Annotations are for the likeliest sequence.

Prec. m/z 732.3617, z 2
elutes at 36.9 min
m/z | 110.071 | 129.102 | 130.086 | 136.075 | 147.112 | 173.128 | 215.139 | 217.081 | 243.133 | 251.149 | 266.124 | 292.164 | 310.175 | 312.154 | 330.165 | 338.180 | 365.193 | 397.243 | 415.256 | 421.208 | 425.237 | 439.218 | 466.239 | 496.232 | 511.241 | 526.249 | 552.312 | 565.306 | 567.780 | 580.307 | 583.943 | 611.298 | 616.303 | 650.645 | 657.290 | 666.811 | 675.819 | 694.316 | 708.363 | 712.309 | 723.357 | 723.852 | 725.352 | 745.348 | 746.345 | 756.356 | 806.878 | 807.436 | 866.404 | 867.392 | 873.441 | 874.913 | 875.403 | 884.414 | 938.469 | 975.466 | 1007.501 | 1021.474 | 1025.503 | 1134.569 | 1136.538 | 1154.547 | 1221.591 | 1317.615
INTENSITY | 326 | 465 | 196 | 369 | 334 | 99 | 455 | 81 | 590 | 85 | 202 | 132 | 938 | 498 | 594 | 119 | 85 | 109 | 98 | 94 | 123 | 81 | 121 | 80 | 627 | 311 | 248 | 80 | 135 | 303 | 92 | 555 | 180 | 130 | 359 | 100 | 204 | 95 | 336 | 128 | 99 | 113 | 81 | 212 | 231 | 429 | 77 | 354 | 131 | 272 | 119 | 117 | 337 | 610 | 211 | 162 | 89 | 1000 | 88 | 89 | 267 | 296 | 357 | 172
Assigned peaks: {"147.112": "y1+ +K", "310.175": "y2+ +Y", "439.218": "y3+ +E", "526.249": "y4+ +S", "657.290": "y5+ +M", "756.356": "y6+ +V", "884.414": "y7+ +Q", "1021.474": "y8+ +H", "511.241": "y8++", "567.780": "y9++ +I", "1221.591": "y10+ +S", "611.298": "y10++", "675.819": "y11++ +E", "243.133": "b2+ +LE", "330.165": "b3+ +S", "580.307": "b5+ +IH", "708.363": "b6+ +Q", "807.436": "b7+ +V", "938.469": "b8+ +M", "1025.503": "b9+ +S", "1154.547": "b10+ +E", "1317.615": "b11+ +Y", "129.102": "y1-H2O+", "130.086": "y1-NH3+", "292.164": "y2-H2O+", "421.208": "y3-H2O+", "866.404": "y7-H2O+", "867.392": "y7-NH3+", "666.811": "y11-H2O++", "312.154": "b3-H2O+", "425.237": "b4-H2O+", "1007.501": "b9-H2O+", "1136.538": "b10-H2O+", "215.139": "a2+", "552.312": "a5+", "723.357": "precursor-H2O++", "723.852": "precursor-NH3++", "217.081": "int(ES)", "251.149": "int(IH)", "266.124": "int(HQ)", "338.180": "int(SIH)", "365.193": "int(HQV)", "466.239": "int(SIHQ)", "496.232": "int(HQVM)", "110.071": "imm(H)", "136.075": "imm(Y)"}
Top candidate: LESIHQVMSEYK
How sure: confident
Alternative assignments: none
Modifications: none
Intensity explained: 85%
Protein: Putative ankyrin repeat domain-containing protein 26-like protein (ANKRD26P1, Q6NSI1)
Position in protein: 213-224
Measured neutral mass: 1462.709 Da
Order taken from the database: none

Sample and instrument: In terms of species, the sample is from Homo sapiens. Proteins were subjected to digestion with trypsin. The data were collected using HCD fragmentation.